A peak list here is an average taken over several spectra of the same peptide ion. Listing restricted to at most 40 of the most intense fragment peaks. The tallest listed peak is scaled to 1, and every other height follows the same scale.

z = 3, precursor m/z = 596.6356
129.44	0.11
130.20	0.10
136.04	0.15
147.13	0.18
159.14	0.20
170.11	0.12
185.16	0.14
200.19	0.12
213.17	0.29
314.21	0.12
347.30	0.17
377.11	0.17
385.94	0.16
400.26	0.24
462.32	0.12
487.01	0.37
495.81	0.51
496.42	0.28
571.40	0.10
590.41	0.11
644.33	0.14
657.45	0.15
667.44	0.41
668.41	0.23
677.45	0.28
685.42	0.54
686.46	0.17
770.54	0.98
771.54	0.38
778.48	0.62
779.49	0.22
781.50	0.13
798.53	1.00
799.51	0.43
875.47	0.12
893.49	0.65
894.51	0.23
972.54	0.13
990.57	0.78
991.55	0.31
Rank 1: WGRPTSLPDTSQDSIK
Chance of being right: 99%
Lower-ranked matches: none close
Theoretical neutral mass: 1786.8850 Da
Order taken from the database: W1-R3, P4-S6, S14-I15
Assignments:
mz,ion
147.13,y1
159.14,immonium W
347.30,y3
400.26,b3
462.32,y4
495.81,y9++
590.41,y5
657.45,a6
667.44,b6-H2O
677.45,y6
685.42,b6
686.46,b6 M+1
770.54,a7
778.48,y7
779.49,y7 M+1
781.50,b7-NH3
798.53,b7
799.51,b7 M+1
875.47,y8-H2O
893.49,y8
894.51,y8 M+1
972.54,y9-H2O
990.57,y9
991.55,y9 M+1

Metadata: Origin (species): Zea mays. Method used for fragmentation: HCD. MS2 resolution: low (0.5 m/z tolerance).